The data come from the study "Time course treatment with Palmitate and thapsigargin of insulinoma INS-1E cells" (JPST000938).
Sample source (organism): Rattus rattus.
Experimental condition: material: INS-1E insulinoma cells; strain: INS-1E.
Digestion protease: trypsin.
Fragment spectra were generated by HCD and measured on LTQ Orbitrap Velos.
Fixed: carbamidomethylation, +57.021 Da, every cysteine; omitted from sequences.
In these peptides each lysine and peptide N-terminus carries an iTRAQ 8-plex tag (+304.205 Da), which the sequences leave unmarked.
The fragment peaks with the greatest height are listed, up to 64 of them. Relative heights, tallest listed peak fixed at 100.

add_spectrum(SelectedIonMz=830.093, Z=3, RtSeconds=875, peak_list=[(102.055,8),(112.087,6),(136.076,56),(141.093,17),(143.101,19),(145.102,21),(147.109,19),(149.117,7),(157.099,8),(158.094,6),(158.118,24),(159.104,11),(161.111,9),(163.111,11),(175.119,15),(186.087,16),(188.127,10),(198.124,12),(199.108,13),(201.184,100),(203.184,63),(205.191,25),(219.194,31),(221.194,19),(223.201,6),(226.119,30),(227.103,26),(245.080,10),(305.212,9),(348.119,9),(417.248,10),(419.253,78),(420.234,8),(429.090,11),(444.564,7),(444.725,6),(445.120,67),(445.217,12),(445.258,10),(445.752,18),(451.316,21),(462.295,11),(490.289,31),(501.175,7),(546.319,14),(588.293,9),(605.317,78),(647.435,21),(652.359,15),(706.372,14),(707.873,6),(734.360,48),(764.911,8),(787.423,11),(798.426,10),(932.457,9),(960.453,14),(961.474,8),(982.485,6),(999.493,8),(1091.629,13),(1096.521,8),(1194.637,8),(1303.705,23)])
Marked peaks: y1 +K at 451.316; y3 +PV at 647.435; y6 +CQR at 1091.629; y6^2 at 546.319; y8 +PD at 1303.705; y8^2 at 652.359; y10^2 +PQ at 764.911; b1 +N at 419.253; b2 +A at 490.289; b3 +D at 605.317; b4 +E at 734.360; b6 +PE at 960.453; y9-NH3^2 at 707.873; b3-NH3 at 588.293; a2 at 462.295; a4 at 706.372; a6 at 932.457; internal-QPDC at 501.175; E immonium at 102.055; R-NH3 immonium at 112.087; tag ion at 305.212
Top candidate: NADEPEPQPDCQRPVK
P(correct): 99%
Mods: only the fixed ones | Matched intensity: 36% | Backbone bonds with an ion: 9 of 15 | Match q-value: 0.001